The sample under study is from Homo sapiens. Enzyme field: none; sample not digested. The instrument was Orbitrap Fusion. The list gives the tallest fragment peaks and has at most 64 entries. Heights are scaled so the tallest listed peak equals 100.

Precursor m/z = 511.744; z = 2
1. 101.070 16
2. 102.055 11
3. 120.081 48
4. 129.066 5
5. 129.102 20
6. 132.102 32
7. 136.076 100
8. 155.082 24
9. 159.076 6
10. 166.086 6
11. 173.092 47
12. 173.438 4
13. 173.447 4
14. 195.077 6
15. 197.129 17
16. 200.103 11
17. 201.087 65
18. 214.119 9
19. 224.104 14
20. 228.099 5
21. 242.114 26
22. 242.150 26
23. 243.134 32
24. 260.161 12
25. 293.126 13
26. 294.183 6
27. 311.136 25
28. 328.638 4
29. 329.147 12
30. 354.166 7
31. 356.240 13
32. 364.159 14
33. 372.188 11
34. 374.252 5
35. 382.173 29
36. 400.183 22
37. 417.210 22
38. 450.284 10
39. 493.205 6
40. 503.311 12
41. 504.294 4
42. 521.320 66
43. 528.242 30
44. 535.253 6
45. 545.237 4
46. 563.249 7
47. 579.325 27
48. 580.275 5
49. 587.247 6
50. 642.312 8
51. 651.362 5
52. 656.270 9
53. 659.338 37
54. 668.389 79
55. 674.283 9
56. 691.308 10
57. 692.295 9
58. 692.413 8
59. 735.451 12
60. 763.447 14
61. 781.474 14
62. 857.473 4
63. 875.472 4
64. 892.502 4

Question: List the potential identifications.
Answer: AEYPGSSAQL
Certainty: secure

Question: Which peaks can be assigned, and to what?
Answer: 136.076: imm(Y) | 201.087: b2 | 173.092: a2 | 659.338: y7 | 243.134: y2-NH3 | 132.102: y1 | 528.242: PGSSAQ internal | 242.150: y2-H2O | 242.114: PGS internal | 400.183: PGSSA internal | 101.070: imm(Q) | 224.104: PGS-H2O internal | 260.161: y2 | 329.147: PGSS internal | 102.055: imm(E) | 674.283: b7-H2O | 692.295: b7 | 642.312: y7-NH3 | 587.247: b6-H2O

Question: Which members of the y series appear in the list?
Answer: y1, y2 and y7.

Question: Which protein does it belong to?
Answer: HEAT repeat-containing protein 1 (HEATR1, Q9H583), residues 204 to 213.

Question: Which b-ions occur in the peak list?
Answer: b2 and b7.

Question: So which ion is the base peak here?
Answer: m/z 136.076 corresponds to imm(Y), i.e. the immonium ion of tyrosine.